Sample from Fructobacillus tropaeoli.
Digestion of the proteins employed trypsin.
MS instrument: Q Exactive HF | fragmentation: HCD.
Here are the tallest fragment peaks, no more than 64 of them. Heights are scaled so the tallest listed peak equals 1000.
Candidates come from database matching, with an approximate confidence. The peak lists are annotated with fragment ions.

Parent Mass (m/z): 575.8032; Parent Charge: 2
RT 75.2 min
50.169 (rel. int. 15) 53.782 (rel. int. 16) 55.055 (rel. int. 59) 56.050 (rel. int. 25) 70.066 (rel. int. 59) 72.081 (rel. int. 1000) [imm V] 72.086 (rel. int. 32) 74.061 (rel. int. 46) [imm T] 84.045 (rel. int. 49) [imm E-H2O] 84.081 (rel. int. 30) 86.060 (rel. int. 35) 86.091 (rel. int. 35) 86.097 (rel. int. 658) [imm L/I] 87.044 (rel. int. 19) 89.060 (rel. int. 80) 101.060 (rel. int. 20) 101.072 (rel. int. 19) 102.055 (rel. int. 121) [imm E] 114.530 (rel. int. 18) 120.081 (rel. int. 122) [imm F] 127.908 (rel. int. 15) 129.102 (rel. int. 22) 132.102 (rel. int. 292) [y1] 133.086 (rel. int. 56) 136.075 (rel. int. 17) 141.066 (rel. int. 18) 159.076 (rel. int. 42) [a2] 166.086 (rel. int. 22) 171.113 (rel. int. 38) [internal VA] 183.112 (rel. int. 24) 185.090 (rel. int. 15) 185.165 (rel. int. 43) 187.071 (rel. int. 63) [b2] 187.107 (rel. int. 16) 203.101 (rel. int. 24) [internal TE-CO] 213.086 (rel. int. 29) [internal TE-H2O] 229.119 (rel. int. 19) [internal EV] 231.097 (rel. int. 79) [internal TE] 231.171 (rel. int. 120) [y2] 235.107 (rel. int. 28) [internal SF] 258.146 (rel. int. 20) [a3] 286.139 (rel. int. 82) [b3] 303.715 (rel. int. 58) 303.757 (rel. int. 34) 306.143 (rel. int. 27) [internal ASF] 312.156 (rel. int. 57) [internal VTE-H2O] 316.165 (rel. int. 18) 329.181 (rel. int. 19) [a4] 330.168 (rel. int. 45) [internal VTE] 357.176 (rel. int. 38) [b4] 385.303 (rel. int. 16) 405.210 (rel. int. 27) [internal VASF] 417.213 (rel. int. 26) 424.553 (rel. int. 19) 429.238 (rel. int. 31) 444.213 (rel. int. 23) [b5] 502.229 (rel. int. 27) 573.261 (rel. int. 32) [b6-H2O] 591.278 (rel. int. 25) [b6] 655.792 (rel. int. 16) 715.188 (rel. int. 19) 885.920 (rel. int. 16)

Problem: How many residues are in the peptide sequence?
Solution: The peptide has 11 residues.

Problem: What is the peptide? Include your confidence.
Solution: {"ADVASFVTEVL": "99%"}